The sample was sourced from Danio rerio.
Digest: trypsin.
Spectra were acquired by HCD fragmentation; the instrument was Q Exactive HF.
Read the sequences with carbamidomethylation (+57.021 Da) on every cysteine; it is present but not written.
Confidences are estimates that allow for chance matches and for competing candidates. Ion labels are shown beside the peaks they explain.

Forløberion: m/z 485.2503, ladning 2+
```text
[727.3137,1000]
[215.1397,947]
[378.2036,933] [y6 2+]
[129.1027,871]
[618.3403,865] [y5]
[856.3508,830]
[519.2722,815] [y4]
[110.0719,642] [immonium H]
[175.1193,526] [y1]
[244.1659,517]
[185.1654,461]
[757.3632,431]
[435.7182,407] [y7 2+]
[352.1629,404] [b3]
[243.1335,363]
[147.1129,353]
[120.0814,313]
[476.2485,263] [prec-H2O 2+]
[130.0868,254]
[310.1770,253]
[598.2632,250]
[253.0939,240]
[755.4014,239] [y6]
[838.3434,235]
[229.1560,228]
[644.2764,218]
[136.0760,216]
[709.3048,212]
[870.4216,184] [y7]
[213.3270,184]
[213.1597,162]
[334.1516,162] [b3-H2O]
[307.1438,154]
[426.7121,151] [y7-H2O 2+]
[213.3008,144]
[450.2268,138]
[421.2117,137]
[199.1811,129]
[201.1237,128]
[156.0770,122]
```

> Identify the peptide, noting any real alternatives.
VDHVCALR
Confidence: confident, 99%

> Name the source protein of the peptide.
Acid sphingomyelinase-like phosphodiesterase (smpdl3b, A0A8M1P530), residues 412 to 419.

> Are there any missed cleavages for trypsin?
None.